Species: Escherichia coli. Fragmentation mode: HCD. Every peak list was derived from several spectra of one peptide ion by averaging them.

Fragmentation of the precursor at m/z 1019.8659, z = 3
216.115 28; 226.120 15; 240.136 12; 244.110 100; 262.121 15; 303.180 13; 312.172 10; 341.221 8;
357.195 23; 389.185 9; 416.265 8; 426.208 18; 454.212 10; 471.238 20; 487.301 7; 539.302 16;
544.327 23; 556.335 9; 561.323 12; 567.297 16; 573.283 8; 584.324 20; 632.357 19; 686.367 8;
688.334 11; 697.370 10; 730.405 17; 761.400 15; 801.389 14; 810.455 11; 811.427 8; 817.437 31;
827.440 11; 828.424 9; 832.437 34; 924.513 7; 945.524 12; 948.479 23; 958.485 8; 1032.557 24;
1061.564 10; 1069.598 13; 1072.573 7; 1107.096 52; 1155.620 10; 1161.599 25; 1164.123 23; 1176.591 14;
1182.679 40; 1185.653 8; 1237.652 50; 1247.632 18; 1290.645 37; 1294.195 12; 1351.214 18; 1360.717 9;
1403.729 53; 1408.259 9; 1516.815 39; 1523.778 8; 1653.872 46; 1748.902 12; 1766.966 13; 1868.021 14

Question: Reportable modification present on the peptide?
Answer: None to report.

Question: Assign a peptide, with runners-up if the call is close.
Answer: GWLNIFNPTFTLHLLEESIAEAWVTR, 99%

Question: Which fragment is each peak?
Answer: y4+ 561.323 | y5+ +A 632.357 | y6+ +E 761.400 | y7+ +A 832.437 | y8+ +I 945.524 | y9+ +S 1032.557 | y10+ +E 1161.599 | y11+ +E 1290.645 | y12+ +L 1403.729 | y13+ +L 1516.815 | y14+ +H 1653.872 | y14++ 827.440 | y15+ +L 1766.966 | y16+ +T 1868.021 | y19++ +PTF 1107.096 | y20++ +N 1164.123 | y21++ +F 1237.652 | y22++ +I 1294.195 | y23++ +N 1351.214 | b2+ +GW 244.110 | b3+ +L 357.195 | b4+ +N 471.238 | b5+ +I 584.324 | b4-NH3+ 454.212 | b5-NH3+ 567.297 | a2+ 216.115 | a5+ 556.335 | int(FN) 262.121 | int(LNI) 341.221 | int(PTFTLH) 697.370